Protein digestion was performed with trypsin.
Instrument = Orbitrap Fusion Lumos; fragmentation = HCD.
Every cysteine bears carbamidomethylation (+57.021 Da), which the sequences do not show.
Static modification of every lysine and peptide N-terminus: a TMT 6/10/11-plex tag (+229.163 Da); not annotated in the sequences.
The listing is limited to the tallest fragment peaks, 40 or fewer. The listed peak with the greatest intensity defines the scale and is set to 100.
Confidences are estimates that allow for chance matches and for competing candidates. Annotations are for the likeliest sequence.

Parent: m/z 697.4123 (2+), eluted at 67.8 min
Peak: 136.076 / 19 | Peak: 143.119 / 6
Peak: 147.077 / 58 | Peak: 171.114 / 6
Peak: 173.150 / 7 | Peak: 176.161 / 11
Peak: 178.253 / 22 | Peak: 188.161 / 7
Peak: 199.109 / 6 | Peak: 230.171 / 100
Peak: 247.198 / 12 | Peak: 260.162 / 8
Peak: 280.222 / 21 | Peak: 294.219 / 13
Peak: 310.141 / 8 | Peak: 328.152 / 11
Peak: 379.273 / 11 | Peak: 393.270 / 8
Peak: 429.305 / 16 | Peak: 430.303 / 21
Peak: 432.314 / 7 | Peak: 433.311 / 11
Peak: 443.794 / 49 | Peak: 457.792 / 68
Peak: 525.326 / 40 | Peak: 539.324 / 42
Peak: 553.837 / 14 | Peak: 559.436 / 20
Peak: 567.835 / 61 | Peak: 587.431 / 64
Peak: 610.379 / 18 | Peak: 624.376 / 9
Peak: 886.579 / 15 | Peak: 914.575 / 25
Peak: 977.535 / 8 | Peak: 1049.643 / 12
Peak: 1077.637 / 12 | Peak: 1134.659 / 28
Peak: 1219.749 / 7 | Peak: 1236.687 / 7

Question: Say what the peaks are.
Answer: y(1) 147.077; y(2) 260.162; b(1) 587.431; b(4) 914.575; b(4)^2 457.792; b(5) 1077.637; b(5)^2 539.324; b(6) 1134.659; b(6)^2 567.835; b(7)^2 624.376; a(1) 559.436; a(4) 886.579; a(5) 1049.643; internal-GI-CO 143.119; internal-GI 171.114; internal-PT 199.109; internal-PTE-H2O 310.141; internal-PTE 328.152; Y immonium 136.076; cleaved tag 230.171

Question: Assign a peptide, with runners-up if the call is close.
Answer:
- KPTEYGIQ, probability 98%